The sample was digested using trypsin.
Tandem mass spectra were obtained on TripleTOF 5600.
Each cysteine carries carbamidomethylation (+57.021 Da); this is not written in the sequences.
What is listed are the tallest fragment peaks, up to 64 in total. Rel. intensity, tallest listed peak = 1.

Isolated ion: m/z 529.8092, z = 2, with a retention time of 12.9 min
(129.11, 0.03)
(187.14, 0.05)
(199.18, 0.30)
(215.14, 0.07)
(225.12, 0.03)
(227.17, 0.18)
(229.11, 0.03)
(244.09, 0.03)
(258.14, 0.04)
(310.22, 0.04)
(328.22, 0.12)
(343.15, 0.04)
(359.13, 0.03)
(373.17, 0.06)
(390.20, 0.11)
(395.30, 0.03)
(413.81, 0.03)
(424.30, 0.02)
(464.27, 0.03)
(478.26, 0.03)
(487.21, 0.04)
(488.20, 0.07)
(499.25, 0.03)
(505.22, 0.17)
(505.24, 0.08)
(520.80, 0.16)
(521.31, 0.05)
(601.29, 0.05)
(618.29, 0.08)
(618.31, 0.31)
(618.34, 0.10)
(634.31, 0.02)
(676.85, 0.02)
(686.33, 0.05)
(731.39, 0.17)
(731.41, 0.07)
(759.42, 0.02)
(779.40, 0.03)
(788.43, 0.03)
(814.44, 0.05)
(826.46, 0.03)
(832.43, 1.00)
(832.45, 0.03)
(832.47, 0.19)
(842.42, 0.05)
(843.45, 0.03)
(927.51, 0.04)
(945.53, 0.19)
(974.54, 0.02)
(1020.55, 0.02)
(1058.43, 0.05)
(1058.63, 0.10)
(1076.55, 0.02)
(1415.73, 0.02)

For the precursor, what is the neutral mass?
It comes to 1057.604 Da, via (m/z − 1.00728) × 2.

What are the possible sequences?
LLTLLDNEK (99%)

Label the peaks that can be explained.
187.14 = internal-LT-CO, 199.18 = a2, 215.14 = internal-LT, 227.17 = b2, 310.22 = b3-H2O, 328.22 = b3, 373.17 = y3-NH3, 390.20 = y3, 464.27 = y8-H2O²⁺, 487.21 = y4-H2O, 488.20 = y4-NH3, 505.22 = y4, 520.80 = precursor-H2O²⁺, 601.29 = y5-NH3, 618.31 = y5, 731.39 = y6, 814.44 = y7-H2O, 832.43 = y7, 927.51 = y8-H2O, 945.53 = y8

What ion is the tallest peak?
m/z 832.43 is identified as y7, representing the last 7 residues (TLLDNEK), charge 1+.

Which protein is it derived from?
Muramidase (CFBP3840_01691, A0A2K4WS91), residues 119 to 127 (shared; other genes: 1).